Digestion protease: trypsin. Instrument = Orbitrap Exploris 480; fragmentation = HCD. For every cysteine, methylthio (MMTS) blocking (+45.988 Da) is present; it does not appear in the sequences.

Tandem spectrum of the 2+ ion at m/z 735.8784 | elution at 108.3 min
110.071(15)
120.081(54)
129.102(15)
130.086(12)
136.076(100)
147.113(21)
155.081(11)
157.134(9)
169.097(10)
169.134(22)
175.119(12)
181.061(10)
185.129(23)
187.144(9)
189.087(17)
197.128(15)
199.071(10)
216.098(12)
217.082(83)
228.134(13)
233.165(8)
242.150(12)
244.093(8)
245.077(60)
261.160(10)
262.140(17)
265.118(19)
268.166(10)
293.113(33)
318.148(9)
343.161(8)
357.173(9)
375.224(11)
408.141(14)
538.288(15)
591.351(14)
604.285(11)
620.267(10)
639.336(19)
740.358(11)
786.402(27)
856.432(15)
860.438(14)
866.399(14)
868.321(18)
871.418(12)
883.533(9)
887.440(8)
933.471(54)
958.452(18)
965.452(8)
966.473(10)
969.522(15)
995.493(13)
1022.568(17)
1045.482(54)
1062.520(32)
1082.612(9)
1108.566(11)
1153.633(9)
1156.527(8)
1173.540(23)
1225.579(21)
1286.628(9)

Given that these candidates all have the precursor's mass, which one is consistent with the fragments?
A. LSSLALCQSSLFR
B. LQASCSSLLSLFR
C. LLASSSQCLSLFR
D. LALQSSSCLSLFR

Option D, LALQSSSCLSLFR.

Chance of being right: 0.99
Fragment matches: 175.119 -> y(1) | 871.418 -> y(7) | 958.452 -> y(8) | 1045.482 -> y(9) | 1173.540 -> y(10) | 1286.628 -> y(11) | 185.129 -> b(2) | 157.134 -> a(2) | 120.081 -> immonium F